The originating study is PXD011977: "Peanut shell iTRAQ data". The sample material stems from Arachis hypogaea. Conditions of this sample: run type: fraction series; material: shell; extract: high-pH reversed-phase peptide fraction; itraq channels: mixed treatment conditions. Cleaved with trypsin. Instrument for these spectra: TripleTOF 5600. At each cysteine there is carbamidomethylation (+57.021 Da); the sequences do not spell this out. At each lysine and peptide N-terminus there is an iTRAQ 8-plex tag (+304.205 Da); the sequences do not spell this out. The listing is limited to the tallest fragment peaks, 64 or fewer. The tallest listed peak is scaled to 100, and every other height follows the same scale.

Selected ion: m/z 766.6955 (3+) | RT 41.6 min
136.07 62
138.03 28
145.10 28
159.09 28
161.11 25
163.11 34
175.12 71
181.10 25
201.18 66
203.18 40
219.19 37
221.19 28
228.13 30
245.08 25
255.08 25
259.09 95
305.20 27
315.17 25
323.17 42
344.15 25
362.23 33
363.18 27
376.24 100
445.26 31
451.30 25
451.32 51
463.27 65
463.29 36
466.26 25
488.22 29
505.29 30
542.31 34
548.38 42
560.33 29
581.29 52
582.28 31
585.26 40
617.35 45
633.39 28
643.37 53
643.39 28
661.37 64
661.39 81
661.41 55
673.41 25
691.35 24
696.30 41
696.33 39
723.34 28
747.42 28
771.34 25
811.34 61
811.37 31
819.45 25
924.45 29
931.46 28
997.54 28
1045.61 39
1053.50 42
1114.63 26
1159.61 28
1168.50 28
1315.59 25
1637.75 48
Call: ASPTPPQFDELDDFAMGR
ID confidence: fairly high, 90%
Other contenders: none found
Mods: only the fixed ones | Chemical formula: C94[13C]7H152N25[15N]O33S | Calculated mass: 2297.0941 Da | Matched intensity: 27% | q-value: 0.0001 | Order taken from the database: S2-P3, P5-F8, D9-L11, F14-A15, M16-R18
Fragment ions: 344.15 [int LDD] | 363.18 [y3] | 376.24 [b1] | 445.26 [b2-H2O] | 488.22 [int PQFD] | 542.31 [b3-H2O] | 560.33 [b3] | 581.29 [y5] | 633.39 [a4] | 643.37 [b4-H2O] | 661.39 [b4] | 696.30 [y6] | 811.34 [y7] | 1168.50 [y10] | 1637.75 [y14]